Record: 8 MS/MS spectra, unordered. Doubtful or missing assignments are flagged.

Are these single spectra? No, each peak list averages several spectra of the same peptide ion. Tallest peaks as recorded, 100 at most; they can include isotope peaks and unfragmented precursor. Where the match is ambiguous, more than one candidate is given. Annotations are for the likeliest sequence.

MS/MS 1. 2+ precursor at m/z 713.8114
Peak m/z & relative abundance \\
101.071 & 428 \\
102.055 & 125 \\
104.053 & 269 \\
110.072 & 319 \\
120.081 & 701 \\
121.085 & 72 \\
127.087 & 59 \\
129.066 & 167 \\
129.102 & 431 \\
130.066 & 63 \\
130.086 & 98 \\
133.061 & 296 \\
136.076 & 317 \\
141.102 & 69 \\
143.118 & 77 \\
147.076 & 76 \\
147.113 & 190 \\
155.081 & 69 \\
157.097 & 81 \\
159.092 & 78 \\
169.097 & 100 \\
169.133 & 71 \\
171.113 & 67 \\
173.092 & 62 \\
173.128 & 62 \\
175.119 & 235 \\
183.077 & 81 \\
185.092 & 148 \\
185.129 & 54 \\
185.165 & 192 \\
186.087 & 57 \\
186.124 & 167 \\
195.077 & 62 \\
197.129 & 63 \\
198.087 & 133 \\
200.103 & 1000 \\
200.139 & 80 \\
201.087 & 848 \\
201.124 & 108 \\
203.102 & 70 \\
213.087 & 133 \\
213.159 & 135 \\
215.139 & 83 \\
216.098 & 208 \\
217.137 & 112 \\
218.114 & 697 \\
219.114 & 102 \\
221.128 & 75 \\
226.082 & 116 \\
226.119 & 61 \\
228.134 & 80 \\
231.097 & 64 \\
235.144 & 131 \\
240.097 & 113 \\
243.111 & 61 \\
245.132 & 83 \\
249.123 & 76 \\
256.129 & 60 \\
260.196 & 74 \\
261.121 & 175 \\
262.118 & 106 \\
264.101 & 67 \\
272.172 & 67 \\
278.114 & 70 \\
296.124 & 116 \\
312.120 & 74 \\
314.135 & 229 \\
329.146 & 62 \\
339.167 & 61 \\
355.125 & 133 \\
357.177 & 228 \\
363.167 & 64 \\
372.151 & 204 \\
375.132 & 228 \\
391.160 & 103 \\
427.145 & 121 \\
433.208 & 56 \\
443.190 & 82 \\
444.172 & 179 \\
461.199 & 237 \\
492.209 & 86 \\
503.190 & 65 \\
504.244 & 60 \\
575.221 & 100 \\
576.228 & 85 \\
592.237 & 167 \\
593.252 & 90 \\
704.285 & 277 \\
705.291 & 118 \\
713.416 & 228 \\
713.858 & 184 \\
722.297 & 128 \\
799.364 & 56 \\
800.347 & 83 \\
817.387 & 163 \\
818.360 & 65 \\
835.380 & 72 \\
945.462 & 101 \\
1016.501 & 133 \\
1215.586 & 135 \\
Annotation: y2 = 218.114 | y4 = 461.199 | y5 = 592.237 | b2 = 231.097 | b5 = 593.252 | b6 = 722.297 | b7 = 835.380 | y2-H2O = 200.103 | y2-NH3 = 201.087 | y3-NH3 = 329.146 | y4-H2O = 443.190 | y4-NH3 = 444.172 | b2-H2O = 213.087 | b3-H2O = 314.135 | b6-H2O = 704.285 | b7-NH3 = 818.360 | a1 = 102.055 | a2 = 203.102 | internal NEL-H2O = 339.167 | internal NEL = 357.177 | internal TFN = 363.167 | internal N(deam)QQ = 372.151 | internal MN(deam)Q = 375.132 | internal FNE = 391.160 | internal TFNE = 492.209 | internal MN(deam)QQ = 503.190 | internal FNEL = 504.244 | Q immonium = 101.071 | M immonium = 104.053 | F immonium = 120.081 | F immonium isotope = 121.085 | y2 isotope = 219.114 | b6-H2O isotope = 705.291
Match: ETTFNELMN(deam)QQA (0.99)
Explained intensity: 48%

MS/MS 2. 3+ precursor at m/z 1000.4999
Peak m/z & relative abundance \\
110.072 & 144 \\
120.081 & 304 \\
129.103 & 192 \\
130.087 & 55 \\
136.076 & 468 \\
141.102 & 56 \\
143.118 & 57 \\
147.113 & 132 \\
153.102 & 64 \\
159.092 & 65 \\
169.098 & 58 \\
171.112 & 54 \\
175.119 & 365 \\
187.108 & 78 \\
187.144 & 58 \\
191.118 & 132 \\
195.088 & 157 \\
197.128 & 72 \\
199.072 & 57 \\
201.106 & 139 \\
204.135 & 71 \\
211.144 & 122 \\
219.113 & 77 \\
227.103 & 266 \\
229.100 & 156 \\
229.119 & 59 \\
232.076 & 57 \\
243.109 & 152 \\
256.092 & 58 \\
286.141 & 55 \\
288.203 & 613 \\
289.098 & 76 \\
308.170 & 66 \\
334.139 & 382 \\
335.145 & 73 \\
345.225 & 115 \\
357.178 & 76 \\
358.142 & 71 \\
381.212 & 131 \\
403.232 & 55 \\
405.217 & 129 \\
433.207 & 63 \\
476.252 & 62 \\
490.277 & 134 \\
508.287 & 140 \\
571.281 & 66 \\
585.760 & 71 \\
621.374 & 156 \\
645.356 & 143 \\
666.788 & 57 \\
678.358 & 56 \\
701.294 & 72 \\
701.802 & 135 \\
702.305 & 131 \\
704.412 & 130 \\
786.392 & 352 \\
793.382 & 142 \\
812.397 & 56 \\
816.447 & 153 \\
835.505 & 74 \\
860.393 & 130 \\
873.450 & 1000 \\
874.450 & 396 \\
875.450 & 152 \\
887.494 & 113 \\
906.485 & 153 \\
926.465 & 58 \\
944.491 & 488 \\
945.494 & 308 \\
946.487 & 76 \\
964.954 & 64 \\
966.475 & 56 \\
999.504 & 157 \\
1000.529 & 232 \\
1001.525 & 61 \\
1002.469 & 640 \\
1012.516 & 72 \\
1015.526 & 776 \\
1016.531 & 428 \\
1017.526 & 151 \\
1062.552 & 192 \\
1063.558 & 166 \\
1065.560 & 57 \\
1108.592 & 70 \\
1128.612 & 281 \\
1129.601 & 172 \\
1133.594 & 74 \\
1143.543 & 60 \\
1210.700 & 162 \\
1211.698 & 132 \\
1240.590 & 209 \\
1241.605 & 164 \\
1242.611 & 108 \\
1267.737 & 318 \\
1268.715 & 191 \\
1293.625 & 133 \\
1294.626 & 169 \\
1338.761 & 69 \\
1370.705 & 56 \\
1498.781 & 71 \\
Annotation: y1 = 175.119 | y2 = 288.203 | y3 = 403.232 | y5 = 645.356 | y7 = 873.450 | y8 = 944.491 | y9 = 1015.526 | y10 = 1128.612 | b2 = 195.088 | b3 = 308.170 | b5 = 508.287 | b6 = 621.374 | b8 = 835.505 | b11 = 1108.592 | y8-H2O = 926.465 | y23-NH3++ = 1294.626 | b5-H2O = 490.277 | b7-H2O = 704.412 | internal N(deam)QL = 357.178 | internal PEM = 358.142 | H immonium = 110.072 | Y immonium = 136.076 | y7 isotope = 874.450 | y7 2nd isotope = 875.450 | y8 isotope = 945.494 | y8 2nd isotope = 946.487 | y9 isotope = 1016.531 | y9 2nd isotope = 1017.526 | y10 isotope = 1129.601
Match: GHISLITLASDPEMYN(deam)QLAAPMLEDLR (0.99)
Explained intensity: 45%

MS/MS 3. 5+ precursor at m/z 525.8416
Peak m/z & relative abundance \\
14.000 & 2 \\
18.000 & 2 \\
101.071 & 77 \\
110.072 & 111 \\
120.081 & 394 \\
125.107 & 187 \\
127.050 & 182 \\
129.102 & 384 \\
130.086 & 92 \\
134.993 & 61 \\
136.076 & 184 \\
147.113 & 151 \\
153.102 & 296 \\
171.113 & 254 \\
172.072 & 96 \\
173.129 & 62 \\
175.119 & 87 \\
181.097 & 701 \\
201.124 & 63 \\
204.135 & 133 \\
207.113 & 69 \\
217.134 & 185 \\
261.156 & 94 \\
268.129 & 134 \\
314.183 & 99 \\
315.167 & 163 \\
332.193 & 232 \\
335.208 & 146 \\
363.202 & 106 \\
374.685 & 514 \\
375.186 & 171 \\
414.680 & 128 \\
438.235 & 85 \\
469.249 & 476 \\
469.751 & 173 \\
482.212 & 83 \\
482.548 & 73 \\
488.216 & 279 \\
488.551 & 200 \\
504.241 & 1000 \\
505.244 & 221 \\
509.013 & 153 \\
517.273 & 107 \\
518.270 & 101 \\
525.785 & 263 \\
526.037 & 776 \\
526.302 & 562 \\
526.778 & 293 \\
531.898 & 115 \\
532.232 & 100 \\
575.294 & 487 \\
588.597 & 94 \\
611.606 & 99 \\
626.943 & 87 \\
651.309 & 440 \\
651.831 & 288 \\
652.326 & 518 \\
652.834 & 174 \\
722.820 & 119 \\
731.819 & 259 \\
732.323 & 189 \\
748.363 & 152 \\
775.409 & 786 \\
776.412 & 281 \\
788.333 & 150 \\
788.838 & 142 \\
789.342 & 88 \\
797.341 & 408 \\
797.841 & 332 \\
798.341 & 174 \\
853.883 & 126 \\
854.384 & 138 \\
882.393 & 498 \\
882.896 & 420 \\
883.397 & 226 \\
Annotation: y1 = 147.113 | y2 = 204.135 | y3 = 332.193 | y5 = 504.241 | y6 = 651.309 | y7 = 748.363 | y7++ = 374.685 | b13++ = 731.819 | b13+++ = 488.216 | b14++ = 797.341 | b14+++ = 531.898 | b15++ = 853.883 | b16++ = 882.393 | b16+++ = 588.597 | y1-H2O = 129.102 | y1-NH3 = 130.086 | y3-H2O = 314.183 | y3-NH3 = 315.167 | b14-H2O++ = 788.333 | a2 = 207.113 | internal LG = 171.113 | internal GN = 172.072 | Q immonium = 101.071 | H immonium = 110.072 | F immonium = 120.081 | Y immonium = 136.076 | y7++ isotope = 375.186 | b13+++ isotope = 488.551 | y5 isotope = 505.244 | b14+++ isotope = 532.232 | b13++ isotope = 732.323 | b14-H2O++ isotope = 788.838 | b14-H2O++ 2nd isotope = 789.342 | b14++ isotope = 797.841 | b14++ 2nd isotope = 798.341 | b15++ isotope = 854.384 | b16++ isotope = 882.896 | b16++ 2nd isotope = 883.397
Match: FSHDKSSTQYHGSMLGNPFGDQGK (0.90)
Explained intensity: 51%

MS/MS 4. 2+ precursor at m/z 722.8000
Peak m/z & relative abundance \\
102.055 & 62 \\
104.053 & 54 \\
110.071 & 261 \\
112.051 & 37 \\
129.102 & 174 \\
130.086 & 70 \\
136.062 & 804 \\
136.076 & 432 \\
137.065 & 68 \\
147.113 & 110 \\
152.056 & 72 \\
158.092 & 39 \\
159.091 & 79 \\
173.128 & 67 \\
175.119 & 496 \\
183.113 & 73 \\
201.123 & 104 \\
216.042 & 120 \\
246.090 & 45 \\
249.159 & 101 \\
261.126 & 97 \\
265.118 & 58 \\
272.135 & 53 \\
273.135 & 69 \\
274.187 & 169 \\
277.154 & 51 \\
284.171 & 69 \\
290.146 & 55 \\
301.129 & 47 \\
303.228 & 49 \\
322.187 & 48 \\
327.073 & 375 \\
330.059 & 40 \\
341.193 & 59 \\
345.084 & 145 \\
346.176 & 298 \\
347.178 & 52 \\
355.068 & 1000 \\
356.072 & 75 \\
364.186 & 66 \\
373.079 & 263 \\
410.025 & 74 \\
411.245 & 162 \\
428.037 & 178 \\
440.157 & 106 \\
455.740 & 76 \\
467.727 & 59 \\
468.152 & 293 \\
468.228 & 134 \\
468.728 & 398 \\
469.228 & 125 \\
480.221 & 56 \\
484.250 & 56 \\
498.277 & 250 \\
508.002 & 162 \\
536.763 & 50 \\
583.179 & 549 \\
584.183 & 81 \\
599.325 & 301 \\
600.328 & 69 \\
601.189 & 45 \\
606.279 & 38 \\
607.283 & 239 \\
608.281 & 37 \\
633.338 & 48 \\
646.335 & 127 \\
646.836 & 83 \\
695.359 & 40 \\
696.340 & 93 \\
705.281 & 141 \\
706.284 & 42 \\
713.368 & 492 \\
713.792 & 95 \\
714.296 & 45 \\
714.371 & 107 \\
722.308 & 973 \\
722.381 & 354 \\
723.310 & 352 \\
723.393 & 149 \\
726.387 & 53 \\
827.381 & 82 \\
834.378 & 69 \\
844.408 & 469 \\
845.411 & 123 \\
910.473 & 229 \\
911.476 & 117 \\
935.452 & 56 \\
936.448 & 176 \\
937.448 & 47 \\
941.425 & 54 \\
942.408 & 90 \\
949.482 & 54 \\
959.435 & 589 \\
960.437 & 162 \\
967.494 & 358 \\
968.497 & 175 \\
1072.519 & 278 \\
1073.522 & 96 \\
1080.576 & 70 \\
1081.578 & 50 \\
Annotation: y1 = 175.119 | y2 = 274.187 | y3 = 411.245 | y4 = 498.277 | y5 = 599.325 | y6 = 713.368 | y7 = 844.408 | y8 = 959.435 | y8++ = 480.221 | y9 = 1072.519 | y9++ = 536.763 | b2 = 373.079 | b4 = 601.189 | y1-NH3 = 158.092 | y6-H2O = 695.359 | y6-NH3 = 696.340 | y7-NH3 = 827.381 | y8-H2O = 941.425 | y8-NH3 = 942.408 | b2-H2O = 355.068 | b3-H2O = 468.152 | b4-H2O = 583.179 | a1 = 102.055 | a2 = 345.084 | p-H2O++ = 713.792 | internal MN = 246.090 | M immonium = 104.053 | H immonium = 110.071 | Y immonium = 136.076 | Y(ph) immonium = 216.042 | b2-H2O isotope = 356.072 | b4-H2O isotope = 584.183 | y5 isotope = 600.328 | p-H2O++ isotope = 714.296 | y6 isotope = 714.371 | y7 isotope = 845.411 | y8 isotope = 960.437 | y9 isotope = 1073.522
Match: EY(ph)LDMNTSHVR (0.99)
Explained intensity: 48%

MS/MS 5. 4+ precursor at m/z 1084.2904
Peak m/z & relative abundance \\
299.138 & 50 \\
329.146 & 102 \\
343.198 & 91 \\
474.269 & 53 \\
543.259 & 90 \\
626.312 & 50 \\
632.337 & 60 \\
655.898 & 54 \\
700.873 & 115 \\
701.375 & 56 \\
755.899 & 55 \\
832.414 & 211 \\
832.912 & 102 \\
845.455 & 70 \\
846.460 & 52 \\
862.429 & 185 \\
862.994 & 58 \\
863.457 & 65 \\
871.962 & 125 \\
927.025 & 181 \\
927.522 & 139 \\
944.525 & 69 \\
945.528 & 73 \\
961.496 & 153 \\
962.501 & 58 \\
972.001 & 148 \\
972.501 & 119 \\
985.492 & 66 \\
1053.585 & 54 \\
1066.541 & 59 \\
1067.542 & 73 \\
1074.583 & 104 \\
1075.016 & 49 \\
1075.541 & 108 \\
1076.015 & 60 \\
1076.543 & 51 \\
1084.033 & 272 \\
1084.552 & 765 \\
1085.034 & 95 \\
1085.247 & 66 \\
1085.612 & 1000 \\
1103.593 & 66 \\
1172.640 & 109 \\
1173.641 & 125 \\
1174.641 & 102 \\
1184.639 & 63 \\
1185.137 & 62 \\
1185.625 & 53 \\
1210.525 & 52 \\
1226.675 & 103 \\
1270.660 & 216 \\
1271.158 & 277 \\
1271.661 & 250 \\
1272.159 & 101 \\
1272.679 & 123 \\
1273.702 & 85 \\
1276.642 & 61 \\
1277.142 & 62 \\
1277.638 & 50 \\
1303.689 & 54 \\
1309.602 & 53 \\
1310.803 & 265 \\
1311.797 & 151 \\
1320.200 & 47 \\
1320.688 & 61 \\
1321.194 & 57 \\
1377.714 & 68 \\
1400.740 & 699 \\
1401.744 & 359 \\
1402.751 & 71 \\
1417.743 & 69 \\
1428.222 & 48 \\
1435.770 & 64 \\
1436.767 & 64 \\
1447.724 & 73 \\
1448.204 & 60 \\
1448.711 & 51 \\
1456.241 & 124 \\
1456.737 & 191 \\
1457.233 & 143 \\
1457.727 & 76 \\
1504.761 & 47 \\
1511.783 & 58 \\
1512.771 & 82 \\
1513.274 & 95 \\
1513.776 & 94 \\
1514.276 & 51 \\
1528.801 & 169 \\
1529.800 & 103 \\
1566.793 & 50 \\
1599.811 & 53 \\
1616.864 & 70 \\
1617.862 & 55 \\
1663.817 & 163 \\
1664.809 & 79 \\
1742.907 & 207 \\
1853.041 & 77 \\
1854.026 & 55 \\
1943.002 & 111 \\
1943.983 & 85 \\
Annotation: y10 = 1172.640 | y15 = 1616.864 | y21++ = 1184.639 | y23++ = 1270.660 | y24++ = 1320.200 | y25++ = 1377.714 | b11 = 1210.525 | b12 = 1309.602 | y14-NH3 = 1528.801 | y15-NH3 = 1599.811 | y27-H2O++ = 1447.724 | y27-NH3++ = 1448.204 | y28-NH3++ = 1504.761 | y10 isotope = 1173.641 | y10 2nd isotope = 1174.641 | y21++ isotope = 1185.137 | y21++ 2nd isotope = 1185.625 | y23++ isotope = 1271.158 | y23++ 2nd isotope = 1271.661 | y23++ 3rd isotope = 1272.159 | y24++ isotope = 1320.688 | y24++ 2nd isotope = 1321.194 | y27-NH3++ isotope = 1448.711 | y14-NH3 isotope = 1529.800 | y15 isotope = 1617.862
Match: GC(cam)FTNAGQFQVVIGTN(deam)VGDYYQALIASTGQAQVDKEQVKK (0.80) or GC(cam)FTN(deam)AGQFQVVIGTNVGDYYQALIASTGQAQVDKEQVKK (0.05)
Positional isomers that this scan does not fully resolve.

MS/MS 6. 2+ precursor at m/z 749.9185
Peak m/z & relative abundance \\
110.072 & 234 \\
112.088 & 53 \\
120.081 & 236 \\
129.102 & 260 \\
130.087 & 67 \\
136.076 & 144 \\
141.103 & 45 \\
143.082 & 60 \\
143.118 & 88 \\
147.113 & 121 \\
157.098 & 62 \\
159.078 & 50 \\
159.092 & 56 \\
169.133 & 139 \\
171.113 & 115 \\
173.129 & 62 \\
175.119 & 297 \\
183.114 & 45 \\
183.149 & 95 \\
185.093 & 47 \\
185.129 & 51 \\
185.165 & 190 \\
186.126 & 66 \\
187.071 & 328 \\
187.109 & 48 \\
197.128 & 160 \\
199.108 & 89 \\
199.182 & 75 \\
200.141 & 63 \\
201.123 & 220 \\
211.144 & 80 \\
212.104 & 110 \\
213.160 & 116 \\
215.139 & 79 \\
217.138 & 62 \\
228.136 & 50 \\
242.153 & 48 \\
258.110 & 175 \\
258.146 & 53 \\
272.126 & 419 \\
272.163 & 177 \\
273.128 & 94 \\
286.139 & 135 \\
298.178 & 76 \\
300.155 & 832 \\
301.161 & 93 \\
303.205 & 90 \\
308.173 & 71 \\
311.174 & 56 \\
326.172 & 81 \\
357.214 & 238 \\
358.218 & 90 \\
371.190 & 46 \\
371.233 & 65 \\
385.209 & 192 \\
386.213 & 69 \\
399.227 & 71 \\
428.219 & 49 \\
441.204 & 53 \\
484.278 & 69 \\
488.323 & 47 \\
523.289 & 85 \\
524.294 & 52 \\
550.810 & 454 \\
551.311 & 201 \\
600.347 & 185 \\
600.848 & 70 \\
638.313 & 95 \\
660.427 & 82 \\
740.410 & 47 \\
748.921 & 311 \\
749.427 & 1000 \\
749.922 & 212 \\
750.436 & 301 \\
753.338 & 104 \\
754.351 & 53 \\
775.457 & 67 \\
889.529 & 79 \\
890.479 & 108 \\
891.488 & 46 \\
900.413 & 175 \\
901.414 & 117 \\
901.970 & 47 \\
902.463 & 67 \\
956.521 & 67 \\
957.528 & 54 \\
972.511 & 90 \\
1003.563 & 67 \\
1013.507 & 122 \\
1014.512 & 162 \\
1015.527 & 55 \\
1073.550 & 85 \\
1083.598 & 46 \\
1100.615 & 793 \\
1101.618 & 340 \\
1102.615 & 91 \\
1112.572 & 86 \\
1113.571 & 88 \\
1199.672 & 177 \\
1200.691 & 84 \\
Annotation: y1 = 147.113 | y5 = 660.427 | y6 = 775.457 | y7 = 890.479 | y8 = 1003.563 | y9 = 1100.615 | y9++ = 550.810 | y10 = 1199.672 | y10++ = 600.347 | b2 = 187.071 | b3 = 300.155 | b4 = 399.227 | y1-H2O = 129.102 | y1-NH3 = 130.087 | y9-NH3 = 1083.598 | a2 = 159.078 | a3 = 272.163 | a4 = 371.233 | p++ = 749.922 | internal PLD = 326.172 | internal IML = 358.218 | internal PLDD = 441.204 | R-NH3 immonium = 112.088 | b3 isotope = 301.161 | y9++ isotope = 551.311 | y10++ isotope = 600.848 | p++ isotope = 750.436 | y7 isotope = 891.488 | y9 isotope = 1101.618 | y9 2nd isotope = 1102.615 | y10 isotope = 1200.691
Match: GEIVPLDDIMLRK (0.99)
Explained intensity: 41%

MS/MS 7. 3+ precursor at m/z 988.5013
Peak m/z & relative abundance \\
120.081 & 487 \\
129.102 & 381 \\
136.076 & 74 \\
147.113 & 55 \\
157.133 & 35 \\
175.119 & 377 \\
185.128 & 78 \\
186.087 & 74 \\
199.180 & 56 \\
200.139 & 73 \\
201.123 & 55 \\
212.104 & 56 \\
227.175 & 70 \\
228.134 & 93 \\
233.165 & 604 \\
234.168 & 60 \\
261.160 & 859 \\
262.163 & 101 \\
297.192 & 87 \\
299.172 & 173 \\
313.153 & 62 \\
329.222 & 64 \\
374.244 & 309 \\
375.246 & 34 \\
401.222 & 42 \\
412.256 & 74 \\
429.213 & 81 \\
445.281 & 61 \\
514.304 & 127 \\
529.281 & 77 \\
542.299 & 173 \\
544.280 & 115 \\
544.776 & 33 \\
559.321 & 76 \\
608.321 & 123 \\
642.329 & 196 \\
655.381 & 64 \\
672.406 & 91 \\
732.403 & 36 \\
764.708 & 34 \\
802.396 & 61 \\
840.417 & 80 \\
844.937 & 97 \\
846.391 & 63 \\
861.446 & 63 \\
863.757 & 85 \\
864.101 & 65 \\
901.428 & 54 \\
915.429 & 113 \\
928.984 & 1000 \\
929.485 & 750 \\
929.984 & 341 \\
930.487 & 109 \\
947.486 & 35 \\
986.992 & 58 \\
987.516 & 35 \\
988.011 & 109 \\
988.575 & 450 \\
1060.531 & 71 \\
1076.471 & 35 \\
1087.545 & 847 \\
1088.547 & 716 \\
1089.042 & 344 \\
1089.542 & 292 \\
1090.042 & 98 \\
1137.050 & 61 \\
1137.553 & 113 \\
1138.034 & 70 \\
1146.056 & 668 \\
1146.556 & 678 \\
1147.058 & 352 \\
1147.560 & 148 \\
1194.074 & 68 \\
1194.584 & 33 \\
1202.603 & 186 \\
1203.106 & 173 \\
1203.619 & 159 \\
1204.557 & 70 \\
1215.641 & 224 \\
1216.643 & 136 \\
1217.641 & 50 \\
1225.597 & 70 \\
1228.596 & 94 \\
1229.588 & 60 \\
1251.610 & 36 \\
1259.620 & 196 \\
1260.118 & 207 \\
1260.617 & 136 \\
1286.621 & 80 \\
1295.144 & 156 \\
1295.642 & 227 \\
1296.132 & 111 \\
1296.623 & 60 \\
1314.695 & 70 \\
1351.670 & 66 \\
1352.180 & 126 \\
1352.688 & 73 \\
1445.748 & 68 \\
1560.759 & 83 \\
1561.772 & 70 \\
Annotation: y1 = 175.119 | y6 = 732.403 | y7 = 861.446 | y9 = 1087.545 | y9++ = 544.280 | y10 = 1215.641 | y10++ = 608.321 | y11 = 1314.695 | y12 = 1445.748 | y13 = 1560.759 | y14++ = 844.937 | y16++ = 928.984 | y20++ = 1146.056 | y21++ = 1202.603 | y23+++ = 864.101 | y24++ = 1352.180 | b2 = 261.160 | b3 = 374.244 | b4 = 445.281 | y20-H2O++ = 1137.050 | y20-NH3++ = 1137.553 | y21-NH3++ = 1194.074 | y22-NH3++ = 1251.610 | y23-H2O++ = 1286.621 | b5-H2O = 542.299 | b6-H2O = 655.381 | a2 = 233.165 | internal LA-CO = 157.133 | internal LA = 185.128 | internal LL-CO = 199.180 | internal AK = 200.139 | internal LL = 227.175 | internal PAK = 297.192 | internal PAKDMV = 642.329 | F immonium = 120.081 | a2 isotope = 234.168 | b2 isotope = 262.163 | b3 isotope = 375.246 | y9++ isotope = 544.776 | y16++ isotope = 929.485 | y16++ 2nd isotope = 929.984 | y16++ 3rd isotope = 930.487 | y9 isotope = 1088.547 | y9 2nd isotope = 1089.542 | y20++ isotope = 1146.556 | y20++ 2nd isotope = 1147.058 | y20++ 3rd isotope = 1147.560 | y21-NH3++ isotope = 1194.584 | y21++ isotope = 1203.106 | y21++ 2nd isotope = 1203.619 | y10 isotope = 1216.643 | y10 2nd isotope = 1217.641 | y24++ isotope = 1352.688 | y13 isotope = 1561.772
Match: FLLAN(deam)LN(deam)GFDPAKDMVKPEEMVVLDR (0.99)
Explained intensity: 71%

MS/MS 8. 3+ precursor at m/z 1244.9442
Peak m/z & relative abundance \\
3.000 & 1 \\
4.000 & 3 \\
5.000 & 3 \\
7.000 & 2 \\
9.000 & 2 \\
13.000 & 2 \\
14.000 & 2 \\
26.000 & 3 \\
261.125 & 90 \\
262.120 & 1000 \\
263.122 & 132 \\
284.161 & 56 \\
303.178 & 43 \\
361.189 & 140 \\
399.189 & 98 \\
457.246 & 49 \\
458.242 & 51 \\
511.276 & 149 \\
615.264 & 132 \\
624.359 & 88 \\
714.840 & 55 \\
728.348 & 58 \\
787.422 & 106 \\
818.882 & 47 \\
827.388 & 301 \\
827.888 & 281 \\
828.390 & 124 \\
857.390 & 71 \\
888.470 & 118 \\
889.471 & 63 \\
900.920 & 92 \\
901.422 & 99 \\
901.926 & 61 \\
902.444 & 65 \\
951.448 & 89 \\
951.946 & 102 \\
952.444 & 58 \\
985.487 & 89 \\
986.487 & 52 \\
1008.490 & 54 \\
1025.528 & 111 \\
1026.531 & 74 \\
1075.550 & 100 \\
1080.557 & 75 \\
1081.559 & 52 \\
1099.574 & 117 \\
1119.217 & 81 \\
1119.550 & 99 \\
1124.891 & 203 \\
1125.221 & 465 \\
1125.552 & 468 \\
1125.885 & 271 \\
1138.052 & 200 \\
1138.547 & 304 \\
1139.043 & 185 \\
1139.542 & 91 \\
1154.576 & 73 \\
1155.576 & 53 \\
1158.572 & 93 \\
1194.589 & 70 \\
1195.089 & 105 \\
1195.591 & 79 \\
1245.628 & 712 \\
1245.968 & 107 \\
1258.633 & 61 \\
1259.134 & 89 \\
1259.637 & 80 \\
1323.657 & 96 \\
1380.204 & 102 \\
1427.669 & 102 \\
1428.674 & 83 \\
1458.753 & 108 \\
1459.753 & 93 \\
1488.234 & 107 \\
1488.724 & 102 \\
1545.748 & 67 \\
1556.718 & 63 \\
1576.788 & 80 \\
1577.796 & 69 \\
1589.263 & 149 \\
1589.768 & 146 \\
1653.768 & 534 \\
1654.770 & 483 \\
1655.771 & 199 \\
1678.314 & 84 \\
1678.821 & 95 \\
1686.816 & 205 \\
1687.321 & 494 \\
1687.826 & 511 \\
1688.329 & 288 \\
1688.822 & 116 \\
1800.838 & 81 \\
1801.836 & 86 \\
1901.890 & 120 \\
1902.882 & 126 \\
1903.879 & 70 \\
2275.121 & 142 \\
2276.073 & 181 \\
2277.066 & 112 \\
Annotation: y2 = 303.178 | y4 = 511.276 | y5 = 624.359 | y6 = 787.422 | y7 = 888.470 | y8 = 1025.528 | y9 = 1154.576 | y12 = 1427.669 | y13 = 1556.718 | y14 = 1653.768 | y14++ = 827.388 | y15 = 1800.838 | y15++ = 900.920 | y16 = 1901.890 | y16++ = 951.448 | y19++ = 1138.052 | y20++ = 1194.589 | y21++ = 1258.633 | y29++ = 1686.816 | y29+++ = 1124.891 | b2 = 262.120 | b3 = 361.189 | b4 = 458.242 | b13 = 1458.753 | y14-NH3++ = 818.882 | y29-NH3++ = 1678.314 | b19-NH3++ = 1080.557 | internal PY = 261.125 | internal PVS = 284.161 | internal PVSD = 399.189 | internal PVSDTD = 615.264 | b2 isotope = 263.122 | y14++ isotope = 827.888 | y14++ 2nd isotope = 828.390 | y7 isotope = 889.471 | y15++ isotope = 901.422 | y15++ 2nd isotope = 901.926 | y16++ isotope = 951.946 | y16++ 2nd isotope = 952.444 | y8 isotope = 1026.531 | y29+++ isotope = 1125.221 | y29+++ 2nd isotope = 1125.552 | y29+++ 3rd isotope = 1125.885 | y19++ isotope = 1138.547 | y19++ 2nd isotope = 1139.043 | y19++ 3rd isotope = 1139.542 | y9 isotope = 1155.576 | y20++ isotope = 1195.089 | y20++ 2nd isotope = 1195.591 | y21++ isotope = 1259.134 | y21++ 2nd isotope = 1259.637 | y12 isotope = 1428.674 | b13 isotope = 1459.753 | y14 isotope = 1654.770 | y14 2nd isotope = 1655.771 | y29-NH3++ isotope = 1678.821 | y29++ isotope = 1687.321 | y29++ 2nd isotope = 1687.826 | y29++ 3rd isotope = 1688.329 | y15 isotope = 1801.836 | y16 isotope = 1902.882 | y16 2nd isotope = 1903.879
Match: FNVPVSDTDIEKLPYITFPEGSEEHTYLHAQR (0.99)
Explained intensity: 76%

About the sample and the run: The origin of the sample is Escherichia coli. Fragmentation type: HCD.